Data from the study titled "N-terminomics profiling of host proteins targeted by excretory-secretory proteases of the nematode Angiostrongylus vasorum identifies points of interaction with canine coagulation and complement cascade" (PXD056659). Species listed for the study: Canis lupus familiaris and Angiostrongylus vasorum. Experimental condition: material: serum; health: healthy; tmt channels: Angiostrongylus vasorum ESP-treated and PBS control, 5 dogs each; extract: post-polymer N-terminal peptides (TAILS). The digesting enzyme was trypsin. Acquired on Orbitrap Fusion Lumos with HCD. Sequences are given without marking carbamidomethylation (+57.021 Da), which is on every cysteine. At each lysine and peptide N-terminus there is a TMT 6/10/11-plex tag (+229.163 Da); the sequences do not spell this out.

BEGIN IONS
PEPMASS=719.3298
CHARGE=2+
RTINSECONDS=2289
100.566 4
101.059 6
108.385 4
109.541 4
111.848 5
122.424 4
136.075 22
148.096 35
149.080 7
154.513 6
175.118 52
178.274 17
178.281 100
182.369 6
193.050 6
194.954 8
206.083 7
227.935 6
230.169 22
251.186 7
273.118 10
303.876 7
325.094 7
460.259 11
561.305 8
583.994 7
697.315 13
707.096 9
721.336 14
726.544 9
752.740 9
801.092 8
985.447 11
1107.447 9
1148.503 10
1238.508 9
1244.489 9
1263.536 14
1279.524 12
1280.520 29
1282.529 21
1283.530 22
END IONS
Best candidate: TETCYTYDR (confidence 99%)
Modifications: only the fixed ones; Precursor mass error: +0.4 ppm; Matched intensity: 31%; Cleavages seen: 7 of 8; Observed mass: 1436.645 Da; Termini: one end was not made by the enzyme; Order not shown by the fragments: Y5-T6
Fragment matches:
175.12  y1 +R
1107.45  y8
460.26  b2 +TE
561.31  b3 +T
721.34  b4 +C
985.45  b6 +YT
1148.50  b7 +Y
1263.54  b8 +D
273.12  y2-NH3
136.08  Y immonium
230.17  intact tag